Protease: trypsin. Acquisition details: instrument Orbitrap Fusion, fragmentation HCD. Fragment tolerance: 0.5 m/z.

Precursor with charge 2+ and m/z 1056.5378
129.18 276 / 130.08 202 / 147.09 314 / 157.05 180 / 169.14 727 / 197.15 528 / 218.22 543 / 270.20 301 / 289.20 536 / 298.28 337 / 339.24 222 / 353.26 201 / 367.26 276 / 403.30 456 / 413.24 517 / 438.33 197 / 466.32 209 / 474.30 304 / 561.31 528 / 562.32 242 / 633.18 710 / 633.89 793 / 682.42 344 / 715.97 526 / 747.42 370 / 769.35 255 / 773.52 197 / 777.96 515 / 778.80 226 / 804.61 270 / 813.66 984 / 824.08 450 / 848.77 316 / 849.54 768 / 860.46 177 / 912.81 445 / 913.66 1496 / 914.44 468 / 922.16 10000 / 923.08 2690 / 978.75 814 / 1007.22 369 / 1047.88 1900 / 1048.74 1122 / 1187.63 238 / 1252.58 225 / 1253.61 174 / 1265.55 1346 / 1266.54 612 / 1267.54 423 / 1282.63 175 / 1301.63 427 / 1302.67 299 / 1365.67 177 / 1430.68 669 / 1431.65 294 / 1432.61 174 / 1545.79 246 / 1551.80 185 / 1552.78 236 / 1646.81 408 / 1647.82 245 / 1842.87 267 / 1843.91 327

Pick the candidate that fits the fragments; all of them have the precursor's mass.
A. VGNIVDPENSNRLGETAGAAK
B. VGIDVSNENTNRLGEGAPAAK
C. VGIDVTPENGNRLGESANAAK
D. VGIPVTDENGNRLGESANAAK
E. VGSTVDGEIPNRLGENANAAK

Choose D, VGIPVTDENGNRLGESANAAK. Counting the matched b and y ions gives 9 for A, 11 for B, 23 for C, 29 for D and 9 for E.

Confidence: 99%
Peak labels: 922.16 = y18²⁺; 1047.88 = parent-H2O²⁺; 978.75 = y19²⁺; 1430.68 = y14; 218.22 = y2; 289.20 = y3; 561.31 = y6; 715.97 = y14²⁺; 403.30 = y4; 824.08 = y16²⁺; 1301.63 = y13; 1646.81 = y16; 747.42 = y8; 1007.22 = y20²⁺; 682.42 = b7; 1843.91 = y18 M+1; 147.09 = y1; 474.30 = y5; 270.20 = b3; 1302.67 = y13 M+1; 1431.65 = y14 M+1; 367.26 = b4; 1842.87 = y18; 1545.79 = y15; 1647.82 = y16 M+1; 562.32 = y6 M+1; 1187.63 = y12; 1252.58 = b12; 339.24 = a4; 466.32 = b5; 438.33 = a5; 1551.80 = b15; 157.05 = b2; 1365.67 = b13; 860.46 = y9; 1253.61 = b12 M+1